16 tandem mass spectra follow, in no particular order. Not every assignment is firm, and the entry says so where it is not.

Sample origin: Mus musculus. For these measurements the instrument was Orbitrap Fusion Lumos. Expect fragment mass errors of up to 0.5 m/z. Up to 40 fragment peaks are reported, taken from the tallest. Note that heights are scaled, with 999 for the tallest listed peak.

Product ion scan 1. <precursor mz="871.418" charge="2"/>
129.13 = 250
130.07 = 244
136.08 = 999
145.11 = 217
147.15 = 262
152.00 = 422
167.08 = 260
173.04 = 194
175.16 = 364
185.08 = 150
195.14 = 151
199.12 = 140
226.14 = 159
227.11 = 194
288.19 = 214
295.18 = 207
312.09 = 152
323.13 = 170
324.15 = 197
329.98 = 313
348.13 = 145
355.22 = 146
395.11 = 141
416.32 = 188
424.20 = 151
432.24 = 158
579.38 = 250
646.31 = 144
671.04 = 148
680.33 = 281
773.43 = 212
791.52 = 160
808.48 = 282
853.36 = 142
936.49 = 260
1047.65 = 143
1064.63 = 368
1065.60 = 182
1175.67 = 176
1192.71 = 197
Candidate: TALS(ph)PQQQQTYGAIR (prob. 0.98)
Formula: C71H117N22O27P; Calculated mass: 1740.8196 Da; Cleavages seen: 10 of 14; Protein match: Mechanosensitive cation channel TMEM63A (Tmem63a, Q91YT8); Position in protein: 764-778; Protein's organism: Mus musculus
Explained peaks:
129.13 = 250 n/a
130.07 = 244 n/a
136.08 = 999 immonium Y
145.11 = 217 a2
147.15 = 262 n/a
152.00 = 422 n/a
167.08 = 260 n/a
173.04 = 194 b2
175.16 = 364 y1
185.08 = 150 n/a
195.14 = 151 n/a
199.12 = 140 n/a
226.14 = 159 n/a
227.11 = 194 n/a
288.19 = 214 y2
295.18 = 207 n/a
312.09 = 152 n/a
323.13 = 170 n/a
324.15 = 197 n/a
329.98 = 313 n/a
348.13 = 145 n/a
355.22 = 146 b4-H3PO4
395.11 = 141 n/a
416.32 = 188 y4
424.20 = 151 n/a
432.24 = 158 n/a
579.38 = 250 y5
646.31 = 144 n/a
671.04 = 148 n/a
680.33 = 281 y6
773.43 = 212 n/a
791.52 = 160 y7-NH3
808.48 = 282 y7
853.36 = 142 n/a
936.49 = 260 y8
1047.65 = 143 y9-NH3
1064.63 = 368 y9
1065.60 = 182 n/a
1175.67 = 176 y10-NH3
1192.71 = 197 y10

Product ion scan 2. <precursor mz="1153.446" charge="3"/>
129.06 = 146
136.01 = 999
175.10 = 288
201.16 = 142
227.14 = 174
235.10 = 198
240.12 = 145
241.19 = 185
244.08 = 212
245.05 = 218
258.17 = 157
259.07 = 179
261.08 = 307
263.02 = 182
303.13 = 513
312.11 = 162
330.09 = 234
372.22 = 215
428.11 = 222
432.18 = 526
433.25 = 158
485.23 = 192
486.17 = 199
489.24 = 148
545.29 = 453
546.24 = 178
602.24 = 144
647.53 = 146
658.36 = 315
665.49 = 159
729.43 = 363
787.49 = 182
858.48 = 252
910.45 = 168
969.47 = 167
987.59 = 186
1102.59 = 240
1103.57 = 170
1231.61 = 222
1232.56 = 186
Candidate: unidentified

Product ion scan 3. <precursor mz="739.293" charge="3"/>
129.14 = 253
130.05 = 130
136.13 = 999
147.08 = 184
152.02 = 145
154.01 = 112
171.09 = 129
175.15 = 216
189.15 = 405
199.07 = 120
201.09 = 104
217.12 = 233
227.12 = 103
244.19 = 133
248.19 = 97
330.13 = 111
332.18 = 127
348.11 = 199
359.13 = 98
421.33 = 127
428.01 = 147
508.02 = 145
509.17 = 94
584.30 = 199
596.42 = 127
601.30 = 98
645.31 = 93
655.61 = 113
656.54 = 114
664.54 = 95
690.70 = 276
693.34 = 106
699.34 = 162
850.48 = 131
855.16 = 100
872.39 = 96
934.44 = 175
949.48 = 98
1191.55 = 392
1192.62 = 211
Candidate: SEDTDLEHPEDSYLQDS(ph)R (prob. 0.95)
Formula: C87H131N24O42P; Calculated mass: 2214.8590 Da; Cleavages seen: 4 of 17; Protein match: Calmin (Clmn, Q8C5W0); Position in protein: 763-780; Protein's organism: Mus musculus
Explained peaks:
129.14 = 253 n/a
130.05 = 130 n/a
136.13 = 999 immonium Y
147.08 = 184 n/a
152.02 = 145 n/a
154.01 = 112 n/a
171.09 = 129 n/a
175.15 = 216 y1
189.15 = 405 a2
199.07 = 120 b2-H2O
201.09 = 104 n/a
217.12 = 233 b2
227.12 = 103 n/a
244.19 = 133 y2-H3PO4 or y4-H3PO4 2+
248.19 = 97 n/a
330.13 = 111 n/a
332.18 = 127 b3
348.11 = 199 n/a
359.13 = 98 y3-H3PO4
421.33 = 127 n/a
428.01 = 147 n/a
508.02 = 145 n/a
509.17 = 94 n/a
584.30 = 199 n/a
596.42 = 127 n/a
601.30 = 98 n/a
645.31 = 93 y10 2+
655.61 = 113 n/a
656.54 = 114 n/a
664.54 = 95 n/a
690.70 = 276 n/a
693.34 = 106 n/a
699.34 = 162 n/a
850.48 = 131 y7-H3PO4
855.16 = 100 n/a
872.39 = 96 n/a
934.44 = 175 n/a
949.48 = 98 n/a
1191.55 = 392 y10-H3PO4
1192.62 = 211 n/a

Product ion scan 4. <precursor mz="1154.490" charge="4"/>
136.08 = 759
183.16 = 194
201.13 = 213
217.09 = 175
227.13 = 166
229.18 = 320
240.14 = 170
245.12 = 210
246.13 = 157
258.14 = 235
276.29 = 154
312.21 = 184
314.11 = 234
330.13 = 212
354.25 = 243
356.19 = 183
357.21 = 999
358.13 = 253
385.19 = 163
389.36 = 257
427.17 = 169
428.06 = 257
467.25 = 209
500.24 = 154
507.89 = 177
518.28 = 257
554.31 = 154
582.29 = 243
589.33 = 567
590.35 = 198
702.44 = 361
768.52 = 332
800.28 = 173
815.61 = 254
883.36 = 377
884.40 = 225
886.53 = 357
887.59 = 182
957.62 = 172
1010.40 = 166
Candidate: none found

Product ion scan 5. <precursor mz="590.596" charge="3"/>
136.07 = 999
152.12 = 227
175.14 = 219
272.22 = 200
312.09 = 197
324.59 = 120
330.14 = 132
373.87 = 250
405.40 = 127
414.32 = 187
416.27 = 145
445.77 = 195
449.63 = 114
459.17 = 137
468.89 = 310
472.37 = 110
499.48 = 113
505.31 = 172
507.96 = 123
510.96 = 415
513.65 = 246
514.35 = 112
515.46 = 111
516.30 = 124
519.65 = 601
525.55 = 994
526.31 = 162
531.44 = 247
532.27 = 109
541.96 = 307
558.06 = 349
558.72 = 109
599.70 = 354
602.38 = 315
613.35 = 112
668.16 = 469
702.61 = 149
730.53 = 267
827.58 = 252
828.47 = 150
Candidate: S(ph)TS(ph)HDRVPQSVQIR (prob. 0.50) or S(ph)T(ph)SHDRVPQSVQIR (prob. 0.30) or ST(ph)S(ph)HDRVPQSVQIR (prob. 0.15)
Protein match: Rho GTPase-activating protein 21 (Arhgap21, Q6DFV3); Position in protein: 436-449; Protein's organism: Mus musculus
Explained peaks under the best match:
136.07 = 999 n/a
152.12 = 227 n/a
175.14 = 219 y1
272.22 = 200 n/a
312.09 = 197 n/a
324.59 = 120 n/a
330.14 = 132 n/a
373.87 = 250 b6-H3PO4 2+
405.40 = 127 y7-H2O 2+
414.32 = 187 y7 2+
416.27 = 145 y3
445.77 = 195 y11 3+
449.63 = 114 n/a
459.17 = 137 n/a
468.89 = 310 y12-H3PO4 3+
472.37 = 110 b7 2+
499.48 = 113 n/a
505.31 = 172 n/a
507.96 = 123 n/a
510.96 = 415 n/a
513.65 = 246 n/a
514.35 = 112 n/a
515.46 = 111 n/a
516.30 = 124 n/a
519.65 = 601 n/a
525.55 = 994 n/a
526.31 = 162 n/a
531.44 = 247 n/a
532.27 = 109 n/a
541.96 = 307 y9 2+
558.06 = 349 p-H3PO4 3+
558.72 = 109 n/a
599.70 = 354 y10 2+
602.38 = 315 y5
613.35 = 112 n/a
668.16 = 469 y11 2+
702.61 = 149 y12-H3PO4 2+
730.53 = 267 y6
827.58 = 252 y7
828.47 = 150 y7 isotope

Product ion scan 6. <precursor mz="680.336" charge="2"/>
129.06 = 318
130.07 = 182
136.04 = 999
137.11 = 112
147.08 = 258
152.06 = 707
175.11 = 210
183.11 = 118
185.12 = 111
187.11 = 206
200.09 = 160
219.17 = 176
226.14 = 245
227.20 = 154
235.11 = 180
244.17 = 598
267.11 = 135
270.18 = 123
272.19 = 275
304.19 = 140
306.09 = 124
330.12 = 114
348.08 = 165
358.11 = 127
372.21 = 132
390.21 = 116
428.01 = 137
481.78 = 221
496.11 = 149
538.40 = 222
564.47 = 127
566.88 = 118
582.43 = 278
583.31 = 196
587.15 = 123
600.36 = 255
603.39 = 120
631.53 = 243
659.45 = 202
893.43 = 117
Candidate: VSLS(ph)PHSTLNPK (prob. 0.99)
Formula: C56H95N16O21P; Calculated mass: 1358.6595 Da; Cleavages seen: 7 of 11; Protein match: NAC-alpha domain-containing protein 1 (Nacad, Q5SWP3); Position in protein: 1213-1224; Protein's organism: Mus musculus
Explained peaks:
129.06 = 318 y1-H2O
130.07 = 182 n/a
136.04 = 999 n/a
137.11 = 112 n/a
147.08 = 258 y1
152.06 = 707 n/a
175.11 = 210 n/a
183.11 = 118 n/a
185.12 = 111 n/a
187.11 = 206 b2
200.09 = 160 n/a
219.17 = 176 n/a
226.14 = 245 y2-H2O
227.20 = 154 n/a
235.11 = 180 n/a
244.17 = 598 y2
267.11 = 135 n/a
270.18 = 123 n/a
272.19 = 275 a3
304.19 = 140 n/a
306.09 = 124 n/a
330.12 = 114 n/a
348.08 = 165 n/a
358.11 = 127 y3
372.21 = 132 n/a
390.21 = 116 n/a
428.01 = 137 n/a
481.78 = 221 n/a
496.11 = 149 n/a
538.40 = 222 n/a
564.47 = 127 b5
566.88 = 118 n/a
582.43 = 278 n/a
583.31 = 196 n/a
587.15 = 123 n/a
600.36 = 255 n/a
603.39 = 120 b6-H3PO4
631.53 = 243 p-H3PO4 2+
659.45 = 202 y6
893.43 = 117 y8

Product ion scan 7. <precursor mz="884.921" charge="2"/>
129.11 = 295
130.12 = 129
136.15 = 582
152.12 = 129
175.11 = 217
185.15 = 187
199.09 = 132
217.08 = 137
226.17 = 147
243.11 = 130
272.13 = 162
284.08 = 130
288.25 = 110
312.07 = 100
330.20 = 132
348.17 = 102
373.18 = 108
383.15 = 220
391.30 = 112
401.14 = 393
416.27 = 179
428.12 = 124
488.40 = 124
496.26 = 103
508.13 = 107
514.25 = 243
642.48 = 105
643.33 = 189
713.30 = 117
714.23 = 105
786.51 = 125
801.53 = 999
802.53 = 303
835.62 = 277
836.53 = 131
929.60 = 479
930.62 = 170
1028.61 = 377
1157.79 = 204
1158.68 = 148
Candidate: S(ph)DSELEVKPSESLLR (prob. 0.60) or SDS(ph)ELEVKPSESLLR (prob. 0.40)
Protein match: Phosphatidate phosphatase LPIN2 (Lpin2, Q99PI5); Position in protein: 243-257; Protein's organism: Mus musculus
Explained peaks under the best match:
129.11 = 295 n/a
130.12 = 129 n/a
136.15 = 582 n/a
152.12 = 129 n/a
175.11 = 217 y1
185.15 = 187 b2-H3PO4
199.09 = 132 n/a
217.08 = 137 n/a
226.17 = 147 n/a
243.11 = 130 n/a
272.13 = 162 b3-H3PO4
284.08 = 130 n/a
288.25 = 110 y2
312.07 = 100 n/a
330.20 = 132 n/a
348.17 = 102 n/a
373.18 = 108 n/a
383.15 = 220 n/a
391.30 = 112 n/a
401.14 = 393 b4-H3PO4
416.27 = 179 n/a
428.12 = 124 n/a
488.40 = 124 y4
496.26 = 103 n/a
508.13 = 107 n/a
514.25 = 243 b5-H3PO4
642.48 = 105 n/a
643.33 = 189 b6-H3PO4
713.30 = 117 a6
714.23 = 105 n/a
786.51 = 125 n/a
801.53 = 999 y7
802.53 = 303 y7 isotope
835.62 = 277 n/a
836.53 = 131 n/a
929.60 = 479 y8
930.62 = 170 y8 isotope
1028.61 = 377 y9
1157.79 = 204 y10
1158.68 = 148 y10 isotope

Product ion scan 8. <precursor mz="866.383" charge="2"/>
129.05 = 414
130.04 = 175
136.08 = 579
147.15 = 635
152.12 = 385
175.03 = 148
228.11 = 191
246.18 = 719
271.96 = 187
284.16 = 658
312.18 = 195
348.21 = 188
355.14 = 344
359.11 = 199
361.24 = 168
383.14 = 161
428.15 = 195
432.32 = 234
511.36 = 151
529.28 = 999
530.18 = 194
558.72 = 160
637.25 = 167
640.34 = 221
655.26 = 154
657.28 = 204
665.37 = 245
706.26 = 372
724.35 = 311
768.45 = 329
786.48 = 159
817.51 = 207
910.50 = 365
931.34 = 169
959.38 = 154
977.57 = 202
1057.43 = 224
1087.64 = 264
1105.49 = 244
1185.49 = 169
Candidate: ETGTEHS(ph)PGVQPADVK (prob. 0.95)
Formula: C69H111N20O30P; Calculated mass: 1730.7513 Da; Cleavages seen: 8 of 15; Protein match: Mth938 domain-containing protein (Aamdc, Q8R0P4); Position in protein: 40-55; Protein's organism: Mus musculus
Explained peaks:
129.05 = 414 y1-H2O
130.04 = 175 n/a
136.08 = 579 n/a
147.15 = 635 y1
152.12 = 385 n/a
175.03 = 148 n/a
228.11 = 191 y2-H2O
246.18 = 719 y2
271.96 = 187 n/a
284.16 = 658 n/a
312.18 = 195 n/a
348.21 = 188 n/a
355.14 = 344 n/a
359.11 = 199 n/a
361.24 = 168 y3
383.14 = 161 n/a
428.15 = 195 n/a
432.32 = 234 y4
511.36 = 151 y5-H2O
529.28 = 999 y5
530.18 = 194 y5 isotope
558.72 = 160 n/a
637.25 = 167 b6-H2O
640.34 = 221 y6-NH3
655.26 = 154 b6
657.28 = 204 y6
665.37 = 245 n/a
706.26 = 372 n/a
724.35 = 311 b7-H3PO4
768.45 = 329 n/a
786.48 = 159 n/a
817.51 = 207 p-H3PO4 2+
910.50 = 365 y9
931.34 = 169 n/a
959.38 = 154 n/a
977.57 = 202 b10-H3PO4
1057.43 = 224 b10-H2O
1087.64 = 264 n/a
1105.49 = 244 b11-H3PO4
1185.49 = 169 b11-H2O

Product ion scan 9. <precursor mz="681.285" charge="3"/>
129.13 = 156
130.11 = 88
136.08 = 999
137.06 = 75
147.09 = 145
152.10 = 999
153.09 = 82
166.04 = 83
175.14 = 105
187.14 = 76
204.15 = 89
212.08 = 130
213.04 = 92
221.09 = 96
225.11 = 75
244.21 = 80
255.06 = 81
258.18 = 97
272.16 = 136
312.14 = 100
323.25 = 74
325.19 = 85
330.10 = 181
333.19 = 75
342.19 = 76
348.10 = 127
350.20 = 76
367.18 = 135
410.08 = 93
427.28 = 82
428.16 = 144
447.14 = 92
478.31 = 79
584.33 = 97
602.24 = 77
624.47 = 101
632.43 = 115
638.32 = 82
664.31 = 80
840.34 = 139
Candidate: unknown

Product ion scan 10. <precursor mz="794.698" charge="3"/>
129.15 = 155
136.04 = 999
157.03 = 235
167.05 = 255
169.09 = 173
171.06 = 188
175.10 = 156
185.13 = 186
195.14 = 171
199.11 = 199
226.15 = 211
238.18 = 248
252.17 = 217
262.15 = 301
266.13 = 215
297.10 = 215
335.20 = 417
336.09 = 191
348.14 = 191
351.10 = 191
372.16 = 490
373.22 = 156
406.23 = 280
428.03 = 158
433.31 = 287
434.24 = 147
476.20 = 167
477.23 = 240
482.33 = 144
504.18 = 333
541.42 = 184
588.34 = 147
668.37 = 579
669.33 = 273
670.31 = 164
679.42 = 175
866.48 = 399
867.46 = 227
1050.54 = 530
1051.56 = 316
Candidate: not identified

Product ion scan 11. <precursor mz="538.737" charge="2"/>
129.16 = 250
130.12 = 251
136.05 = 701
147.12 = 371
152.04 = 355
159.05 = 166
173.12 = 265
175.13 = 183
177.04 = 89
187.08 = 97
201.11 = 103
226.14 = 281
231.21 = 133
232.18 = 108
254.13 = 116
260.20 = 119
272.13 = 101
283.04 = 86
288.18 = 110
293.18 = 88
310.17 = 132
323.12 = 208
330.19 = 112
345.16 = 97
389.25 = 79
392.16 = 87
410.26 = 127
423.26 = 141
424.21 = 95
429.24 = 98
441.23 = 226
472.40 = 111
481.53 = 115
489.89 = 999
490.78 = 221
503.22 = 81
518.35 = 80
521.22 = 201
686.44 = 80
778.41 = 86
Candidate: S(ph)NSGLDYIK (prob. 0.55) or SNS(ph)GLDYIK (prob. 0.45)
Protein match: Histamine H1 receptor (Hrh1, P70174); Position in protein: 381-389; Protein's organism: Mus musculus
Explained peaks under the best match:
129.16 = 250 y1-H2O
130.12 = 251 y1-NH3
136.05 = 701 immonium Y
147.12 = 371 y1
152.04 = 355 n/a
159.05 = 166 n/a
173.12 = 265 n/a
175.13 = 183 n/a
177.04 = 89 n/a
187.08 = 97 n/a
201.11 = 103 n/a
226.14 = 281 n/a
231.21 = 133 n/a
232.18 = 108 n/a
254.13 = 116 a2
260.20 = 119 y2
272.13 = 101 n/a
283.04 = 86 n/a
288.18 = 110 n/a
293.18 = 88 n/a
310.17 = 132 n/a
323.12 = 208 n/a
330.19 = 112 n/a
345.16 = 97 n/a
389.25 = 79 y7-H2O 2+
392.16 = 87 n/a
410.26 = 127 n/a
423.26 = 141 y3
424.21 = 95 n/a
429.24 = 98 n/a
441.23 = 226 b5-H3PO4
472.40 = 111 n/a
481.53 = 115 n/a
489.89 = 999 p-H3PO4 2+
490.78 = 221 n/a
503.22 = 81 n/a
518.35 = 80 n/a
521.22 = 201 b5-H2O or y4-NH3
686.44 = 80 n/a
778.41 = 86 y7-NH3

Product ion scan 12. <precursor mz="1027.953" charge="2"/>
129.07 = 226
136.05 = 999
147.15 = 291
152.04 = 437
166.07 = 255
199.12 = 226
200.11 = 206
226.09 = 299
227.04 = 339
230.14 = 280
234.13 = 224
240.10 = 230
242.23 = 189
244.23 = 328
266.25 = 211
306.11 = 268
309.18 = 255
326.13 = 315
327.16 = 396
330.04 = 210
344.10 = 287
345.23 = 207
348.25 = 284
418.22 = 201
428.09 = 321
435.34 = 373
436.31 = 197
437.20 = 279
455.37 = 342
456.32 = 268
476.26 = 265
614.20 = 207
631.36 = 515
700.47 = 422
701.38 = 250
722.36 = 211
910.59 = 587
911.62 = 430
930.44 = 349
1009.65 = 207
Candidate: unassigned

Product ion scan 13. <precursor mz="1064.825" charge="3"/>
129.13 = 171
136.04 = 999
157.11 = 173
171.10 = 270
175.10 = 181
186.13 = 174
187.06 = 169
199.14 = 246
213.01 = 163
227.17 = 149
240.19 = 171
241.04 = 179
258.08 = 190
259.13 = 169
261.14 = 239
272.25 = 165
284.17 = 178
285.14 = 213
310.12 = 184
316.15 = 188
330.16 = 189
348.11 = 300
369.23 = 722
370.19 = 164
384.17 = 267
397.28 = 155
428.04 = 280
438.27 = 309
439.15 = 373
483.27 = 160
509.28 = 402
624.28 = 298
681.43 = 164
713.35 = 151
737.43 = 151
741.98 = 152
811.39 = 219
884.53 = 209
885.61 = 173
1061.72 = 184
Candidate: no confident match

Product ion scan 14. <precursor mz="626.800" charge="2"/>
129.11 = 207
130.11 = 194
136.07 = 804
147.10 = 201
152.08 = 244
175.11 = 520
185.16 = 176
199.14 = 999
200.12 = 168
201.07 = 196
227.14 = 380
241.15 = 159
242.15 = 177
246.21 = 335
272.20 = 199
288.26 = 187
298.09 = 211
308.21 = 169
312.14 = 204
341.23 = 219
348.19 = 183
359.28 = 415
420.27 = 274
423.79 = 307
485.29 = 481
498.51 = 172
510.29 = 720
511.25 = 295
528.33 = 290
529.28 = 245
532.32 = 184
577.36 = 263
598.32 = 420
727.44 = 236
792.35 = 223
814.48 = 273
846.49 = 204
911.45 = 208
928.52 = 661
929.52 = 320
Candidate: LINSELGS(ph)PSR (prob. 0.99)
Formula: C49H86N15O21P; Calculated mass: 1251.5860 Da; Cleavages seen: 5 of 10; Protein match: Heparan-alpha-glucosaminide N-acetyltransferase (Hgsnat, Q3UDW8); Position in protein: 231-241; Protein's organism: Mus musculus
Explained peaks:
129.11 = 207 n/a
130.11 = 194 n/a
136.07 = 804 n/a
147.10 = 201 n/a
152.08 = 244 n/a
175.11 = 520 y1
185.16 = 176 n/a
199.14 = 999 a2
200.12 = 168 n/a
201.07 = 196 n/a
227.14 = 380 b2
241.15 = 159 n/a
242.15 = 177 n/a
246.21 = 335 n/a
272.20 = 199 n/a
288.26 = 187 n/a
298.09 = 211 n/a
308.21 = 169 n/a
312.14 = 204 n/a
341.23 = 219 b3
348.19 = 183 n/a
359.28 = 415 y3
420.27 = 274 n/a
423.79 = 307 n/a
485.29 = 481 y5-H3PO4
498.51 = 172 n/a
510.29 = 720 n/a
511.25 = 295 n/a
528.33 = 290 n/a
529.28 = 245 n/a
532.32 = 184 n/a
577.36 = 263 n/a
598.32 = 420 y6-H3PO4
727.44 = 236 b7
792.35 = 223 n/a
814.48 = 273 y8-H3PO4
846.49 = 204 n/a
911.45 = 208 n/a
928.52 = 661 y9-H3PO4
929.52 = 320 y9-H3PO4 isotope

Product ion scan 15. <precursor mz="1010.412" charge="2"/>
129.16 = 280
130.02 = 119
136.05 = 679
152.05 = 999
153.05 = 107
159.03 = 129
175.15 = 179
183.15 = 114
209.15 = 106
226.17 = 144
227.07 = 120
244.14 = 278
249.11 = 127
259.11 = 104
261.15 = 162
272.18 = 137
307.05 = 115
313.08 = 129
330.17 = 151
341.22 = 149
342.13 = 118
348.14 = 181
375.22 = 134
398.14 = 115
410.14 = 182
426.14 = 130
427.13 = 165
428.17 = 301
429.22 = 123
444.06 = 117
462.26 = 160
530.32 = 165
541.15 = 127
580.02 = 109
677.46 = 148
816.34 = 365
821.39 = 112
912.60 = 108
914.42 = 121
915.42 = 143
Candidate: RS(ph)SDSWDVWGSGSASNNK (prob. 0.75) or RSS(ph)DSWDVWGSGSASNNK (prob. 0.20)
Protein match: ADP-ribosylation factor GTPase-activating protein 1 (Arfgap1, Q9EPJ9); Position in protein: 358-375; Protein's organism: Mus musculus
Explained peaks under the best match:
129.16 = 280 a1 or y1-H2O
130.02 = 119 n/a
136.05 = 679 n/a
152.05 = 999 n/a
153.05 = 107 n/a
159.03 = 129 immonium W
175.15 = 179 n/a
183.15 = 114 n/a
209.15 = 106 n/a
226.17 = 144 b2-H3PO4
227.07 = 120 n/a
244.14 = 278 y2-NH3
249.11 = 127 n/a
259.11 = 104 n/a
261.15 = 162 y2
272.18 = 137 n/a
307.05 = 115 b2-NH3
313.08 = 129 b3-H3PO4
330.17 = 151 n/a
341.22 = 149 n/a
342.13 = 118 n/a
348.14 = 181 n/a
375.22 = 134 y3
398.14 = 115 n/a
410.14 = 182 n/a
426.14 = 130 n/a
427.13 = 165 n/a
428.17 = 301 b4-H3PO4
429.22 = 123 n/a
444.06 = 117 n/a
462.26 = 160 y4
530.32 = 165 n/a
541.15 = 127 n/a
580.02 = 109 b10-H3PO4 2+
677.46 = 148 y7
816.34 = 365 b7-H3PO4
821.39 = 112 y9
912.60 = 108 n/a
914.42 = 121 b7
915.42 = 143 b8-H3PO4

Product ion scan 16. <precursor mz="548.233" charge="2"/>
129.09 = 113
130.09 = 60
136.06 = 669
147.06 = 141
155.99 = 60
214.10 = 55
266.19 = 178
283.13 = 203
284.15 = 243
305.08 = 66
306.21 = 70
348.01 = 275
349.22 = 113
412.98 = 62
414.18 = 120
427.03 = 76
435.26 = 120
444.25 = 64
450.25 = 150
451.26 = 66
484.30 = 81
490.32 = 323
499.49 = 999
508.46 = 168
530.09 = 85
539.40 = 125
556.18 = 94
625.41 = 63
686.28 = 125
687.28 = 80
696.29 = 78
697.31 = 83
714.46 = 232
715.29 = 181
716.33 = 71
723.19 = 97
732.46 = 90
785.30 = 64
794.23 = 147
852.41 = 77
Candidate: RGS(ph)GSESAHK (prob. 0.75) or RGSGS(ph)ESAHK (prob. 0.15)
Protein match: Regulator of G-protein signaling 7-binding protein (Rgs7bp, Q8BQP9); Position in protein: 36-45; Protein's organism: Mus musculus
Explained peaks under the best match:
129.09 = 113 a1 or y1-H2O
130.09 = 60 n/a
136.06 = 669 n/a
147.06 = 141 y1
155.99 = 60 n/a
214.10 = 55 b2
266.19 = 178 y2-H2O
283.13 = 203 b3-H3PO4
284.15 = 243 y2
305.08 = 66 n/a
306.21 = 70 n/a
348.01 = 275 n/a
349.22 = 113 n/a
412.98 = 62 n/a
414.18 = 120 n/a
427.03 = 76 b5-H3PO4
435.26 = 120 n/a
444.25 = 64 n/a
450.25 = 150 n/a
451.26 = 66 n/a
484.30 = 81 n/a
490.32 = 323 n/a
499.49 = 999 p-H3PO4 2+
508.46 = 168 n/a
530.09 = 85 n/a
539.40 = 125 p-H2O 2+
556.18 = 94 b6-H3PO4
625.41 = 63 n/a
686.28 = 125 n/a
687.28 = 80 n/a
696.29 = 78 n/a
697.31 = 83 y7-H2O
714.46 = 232 b8-H3PO4
715.29 = 181 n/a
716.33 = 71 n/a
723.19 = 97 b7-H2O
732.46 = 90 n/a
785.30 = 64 n/a
794.23 = 147 b8-H2O
852.41 = 77 n/a